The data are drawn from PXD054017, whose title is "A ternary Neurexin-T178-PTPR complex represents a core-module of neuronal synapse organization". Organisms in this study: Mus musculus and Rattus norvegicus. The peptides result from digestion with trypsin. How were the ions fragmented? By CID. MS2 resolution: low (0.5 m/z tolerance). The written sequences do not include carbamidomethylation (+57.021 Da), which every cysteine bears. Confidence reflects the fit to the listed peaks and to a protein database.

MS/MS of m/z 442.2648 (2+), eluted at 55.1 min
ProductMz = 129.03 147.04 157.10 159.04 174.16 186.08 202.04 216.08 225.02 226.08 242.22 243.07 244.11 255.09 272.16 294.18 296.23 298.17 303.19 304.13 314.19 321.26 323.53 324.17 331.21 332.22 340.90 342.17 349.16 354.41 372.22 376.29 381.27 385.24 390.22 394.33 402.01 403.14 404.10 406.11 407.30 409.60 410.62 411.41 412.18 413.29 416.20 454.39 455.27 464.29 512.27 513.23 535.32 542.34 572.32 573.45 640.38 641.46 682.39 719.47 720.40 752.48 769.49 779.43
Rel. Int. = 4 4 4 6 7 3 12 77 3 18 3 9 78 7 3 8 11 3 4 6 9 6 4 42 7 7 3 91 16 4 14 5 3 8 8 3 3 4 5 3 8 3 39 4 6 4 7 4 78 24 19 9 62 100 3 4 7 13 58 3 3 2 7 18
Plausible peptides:
1. (fo)-LTVLGQPK [80%]
2. LT(fo)VLGQPK [10%]
The peaks do not settle the modification site.
Precursor neutral mass: 882.515 Da
Assigned peaks under the best match: 129.03 = y1-H2O; 147.04 = y1; 225.02 = b2-H2O; 226.08 = y2-H2O; 243.07 = b2; 244.11 = y2; 314.19 = a3; 324.17 = b3-H2O; 342.17 = b3; 372.22 = y3; 412.18 = y4-NH3; 455.27 = b4; 512.27 = b5; 542.34 = y5; 640.38 = b6; 641.46 = y6; 719.47 = b7-H2O; 720.40 = b7-NH3